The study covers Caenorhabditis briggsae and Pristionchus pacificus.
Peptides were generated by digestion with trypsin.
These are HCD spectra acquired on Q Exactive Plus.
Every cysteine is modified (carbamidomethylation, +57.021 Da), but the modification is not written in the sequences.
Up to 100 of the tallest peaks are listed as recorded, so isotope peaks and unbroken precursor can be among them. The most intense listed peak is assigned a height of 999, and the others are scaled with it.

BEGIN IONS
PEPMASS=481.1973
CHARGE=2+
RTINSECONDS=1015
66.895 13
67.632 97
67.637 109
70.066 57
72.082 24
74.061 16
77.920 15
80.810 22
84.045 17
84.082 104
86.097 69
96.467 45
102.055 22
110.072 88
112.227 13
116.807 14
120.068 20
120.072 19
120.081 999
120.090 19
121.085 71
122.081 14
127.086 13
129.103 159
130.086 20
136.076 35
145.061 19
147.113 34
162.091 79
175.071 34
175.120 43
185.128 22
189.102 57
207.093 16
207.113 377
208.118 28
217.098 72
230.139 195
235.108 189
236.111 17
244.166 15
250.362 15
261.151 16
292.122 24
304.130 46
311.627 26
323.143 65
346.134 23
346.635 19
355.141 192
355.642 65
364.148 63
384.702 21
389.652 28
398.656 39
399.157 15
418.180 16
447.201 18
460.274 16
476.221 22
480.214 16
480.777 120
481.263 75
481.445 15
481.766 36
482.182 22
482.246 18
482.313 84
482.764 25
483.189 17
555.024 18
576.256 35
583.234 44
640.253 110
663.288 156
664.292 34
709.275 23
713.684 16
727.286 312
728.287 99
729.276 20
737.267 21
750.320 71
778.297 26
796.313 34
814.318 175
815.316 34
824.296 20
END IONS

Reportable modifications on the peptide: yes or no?
Yes, this peptide carries oxidation on M6.

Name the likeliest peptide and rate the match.
* FSSGTM[Oxidation]CR, probability 0.99

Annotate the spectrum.
175.120 y1, 583.234 y4, 292.122 y4^2, 640.253 y5, 727.286 y6, 364.148 y6^2, 814.318 y7, 235.108 b2, 576.256 y5-CH4SO, 311.627 y5-H2O^2, 663.288 y6-CH4SO, 709.275 y6-H2O, 355.141 y6-H2O^2, 750.320 y7-CH4SO, 796.313 y7-H2O, 398.656 y7-H2O^2, 217.098 b2-H2O, 304.130 b3-H2O, 207.113 a2, 145.061 int SG, 175.071 int SS, 74.061 imm(T), 120.081 imm(F), 121.085 imm(F) isotope, 208.118 a2 isotope, 236.111 b2 isotope, 355.642 y6-H2O^2 isotope, 399.157 y7-H2O^2 isotope, 664.292 y6-CH4SO isotope, 728.287 y6 isotope, 815.316 y7 isotope